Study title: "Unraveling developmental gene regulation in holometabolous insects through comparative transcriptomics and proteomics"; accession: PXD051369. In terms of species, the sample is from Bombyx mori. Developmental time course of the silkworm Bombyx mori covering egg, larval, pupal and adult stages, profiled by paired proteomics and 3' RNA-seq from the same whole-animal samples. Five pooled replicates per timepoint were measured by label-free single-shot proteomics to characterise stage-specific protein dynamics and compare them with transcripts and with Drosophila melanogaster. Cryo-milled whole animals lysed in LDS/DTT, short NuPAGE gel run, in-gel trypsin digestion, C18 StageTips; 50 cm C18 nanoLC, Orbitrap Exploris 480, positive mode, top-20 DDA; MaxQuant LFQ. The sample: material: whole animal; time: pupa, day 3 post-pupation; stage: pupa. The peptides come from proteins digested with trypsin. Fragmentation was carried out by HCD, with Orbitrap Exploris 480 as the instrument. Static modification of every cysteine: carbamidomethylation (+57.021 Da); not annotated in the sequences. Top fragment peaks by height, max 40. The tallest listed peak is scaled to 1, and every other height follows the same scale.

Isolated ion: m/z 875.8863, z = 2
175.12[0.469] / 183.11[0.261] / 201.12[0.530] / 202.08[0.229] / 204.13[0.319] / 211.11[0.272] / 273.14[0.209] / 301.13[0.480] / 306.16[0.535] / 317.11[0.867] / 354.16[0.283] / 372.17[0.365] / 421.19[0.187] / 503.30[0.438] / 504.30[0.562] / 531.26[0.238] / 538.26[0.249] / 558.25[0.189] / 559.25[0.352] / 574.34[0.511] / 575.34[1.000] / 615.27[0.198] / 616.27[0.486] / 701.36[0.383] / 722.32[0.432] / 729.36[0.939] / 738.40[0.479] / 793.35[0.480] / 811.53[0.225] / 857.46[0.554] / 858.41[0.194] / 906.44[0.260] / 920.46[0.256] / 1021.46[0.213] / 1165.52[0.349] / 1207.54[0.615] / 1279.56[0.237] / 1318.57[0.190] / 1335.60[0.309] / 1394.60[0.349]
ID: SNDVQGDDGRPAYGDGK (fairly high)
Modifications: none; Calculated mass: 1749.7554 Da; Mass error: +1.5 ppm; Bond coverage: 6 of 16; Termini: one end was not made by the enzyme; Residues the ladder does not order: S1-N2, G6-D8, G9-D15, G16-K17
Fragment assignments: {"b2": 202.08, "y2": 204.13, "b3": 317.11, "y9": 920.46, "y12": 1207.54, "y13-NH3": 1318.57, "y13": 1335.60}